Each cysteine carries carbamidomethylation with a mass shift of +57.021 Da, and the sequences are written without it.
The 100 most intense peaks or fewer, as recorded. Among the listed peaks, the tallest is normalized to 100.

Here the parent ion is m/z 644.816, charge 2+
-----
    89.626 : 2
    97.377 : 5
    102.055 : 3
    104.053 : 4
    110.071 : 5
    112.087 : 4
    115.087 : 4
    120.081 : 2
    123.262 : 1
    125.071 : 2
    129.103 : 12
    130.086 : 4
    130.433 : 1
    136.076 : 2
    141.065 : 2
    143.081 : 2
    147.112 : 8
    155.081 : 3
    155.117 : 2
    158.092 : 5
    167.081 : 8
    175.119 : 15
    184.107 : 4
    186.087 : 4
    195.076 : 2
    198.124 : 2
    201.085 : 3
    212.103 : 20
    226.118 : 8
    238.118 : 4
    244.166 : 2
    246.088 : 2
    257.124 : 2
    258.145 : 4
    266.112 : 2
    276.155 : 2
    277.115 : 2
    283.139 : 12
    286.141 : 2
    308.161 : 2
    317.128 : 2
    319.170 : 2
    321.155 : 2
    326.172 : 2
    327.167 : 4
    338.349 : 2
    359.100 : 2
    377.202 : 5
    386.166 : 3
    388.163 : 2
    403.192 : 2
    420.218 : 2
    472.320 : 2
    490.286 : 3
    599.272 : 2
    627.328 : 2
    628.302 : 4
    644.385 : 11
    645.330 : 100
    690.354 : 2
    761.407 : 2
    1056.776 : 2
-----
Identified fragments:
- y1, 147.112
- y2, 276.155
- y3, 377.202
- y4, 490.286
- y7, 761.407
- b2, 212.103
- b3, 283.139
- y1-H2O, 129.103
- y1-NH3, 130.086
- y2-H2O, 258.145
- b2-NH3, 195.076
- b3-NH3, 266.112
- a2, 184.107
- internal-NAA, 257.124
- internal-NAM, 317.128
- internal-NAAE, 386.166
- internal-AMNA, 388.163
- immonium E, 102.055
- immonium M, 104.053
Proposed peptide: PNAMNAAEITEK
Reliability: 0.99
Modified residues: none
Monoisotopic mass: 1287.6129 Da
Bonds covered: 7 of 11
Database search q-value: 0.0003
Species: Chlamydomonas reinhardtii
Measured neutral mass: 1287.617 Da
Residues the ladder does not order: P1-N2, M4-N5, A6-E8

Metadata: The biological material was derived from Chlamydomonas reinhardtii. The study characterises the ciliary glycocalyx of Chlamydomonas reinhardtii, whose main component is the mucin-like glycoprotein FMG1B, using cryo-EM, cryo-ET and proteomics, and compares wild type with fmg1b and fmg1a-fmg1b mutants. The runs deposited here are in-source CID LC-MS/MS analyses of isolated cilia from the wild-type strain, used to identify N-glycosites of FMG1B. Conditions of this sample: strain: M32; genotype: wild type; material: isolated cilia. Digestion protease: trypsin. MS2 spectra: HCD, acquired on Q Exactive HF.